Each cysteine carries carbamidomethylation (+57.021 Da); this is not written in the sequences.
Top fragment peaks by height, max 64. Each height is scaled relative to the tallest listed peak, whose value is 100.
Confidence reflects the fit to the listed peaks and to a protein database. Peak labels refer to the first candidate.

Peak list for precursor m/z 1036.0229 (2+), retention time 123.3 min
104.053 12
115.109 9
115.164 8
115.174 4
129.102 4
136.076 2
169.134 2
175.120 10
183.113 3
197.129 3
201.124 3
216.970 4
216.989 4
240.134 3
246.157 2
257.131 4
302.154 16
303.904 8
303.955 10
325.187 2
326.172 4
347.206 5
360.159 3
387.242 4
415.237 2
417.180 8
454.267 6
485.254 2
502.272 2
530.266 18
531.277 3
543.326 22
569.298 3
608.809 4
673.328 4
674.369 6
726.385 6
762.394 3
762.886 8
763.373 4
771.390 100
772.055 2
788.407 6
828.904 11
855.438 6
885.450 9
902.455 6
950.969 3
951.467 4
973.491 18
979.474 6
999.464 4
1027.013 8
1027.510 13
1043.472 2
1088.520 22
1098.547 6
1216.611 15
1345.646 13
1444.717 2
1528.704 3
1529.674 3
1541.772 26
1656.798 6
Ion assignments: y1 +R at 175.120 | y2 +A at 246.157 | y3 +T at 347.206 | y5 +PV at 543.326 | y6 +M at 674.369 | y7 +N at 788.407 | y8 +N at 902.455 | y9 +A at 973.491 | y10 +D at 1088.520 | y11 +K at 1216.611 | y11^2+ at 608.809 | y12 +E at 1345.646 | y12^2+ at 673.328 | y13 +V at 1444.717 | y14 +P at 1541.772 | y14^2+ at 771.390 | y15 +D at 1656.798 | y15^2+ at 828.904 | y16^2+ +L at 885.450 | y17^2+ +M at 950.969 | y18^2+ +G at 979.474 | b3 +LGM at 302.154 | b4 +L at 415.237 | b5 +D at 530.266 | b7 +PV at 726.385 | b8 +E at 855.438 | b10 +KD at 1098.547 | b14 at 1528.704 | y14-18^2+ at 762.394 | y14-17^2+ at 762.886 | a4 at 387.242 | a5 at 502.272 | p-18^2+ at 1027.013 | p-17^2+ at 1027.510 | PV-28 internal at 169.134 | VT-18 internal at 183.113 | PV internal at 197.129 | VT internal at 201.124 | LDP internal at 326.172 | MLD internal at 360.159 | GMLD internal at 417.180 | PVEK internal at 454.267 | Imm-M at 104.053 | y17^2+ isotope at 951.467
Putative peptide: LGMLDPVEKDANNMPVTAR, secure
Mods: none
Molecular formula: C87H147N25O29S2
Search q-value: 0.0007
Species: Mus musculus
Termini: one end was not made by the enzyme

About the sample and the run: The sample derives from Mus musculus. Sample conditions: genotype: wild type; health: healthy. Cleavage enzyme: trypsin. The instrument in this experiment was Q Exactive HF-X; ions were fragmented by HCD.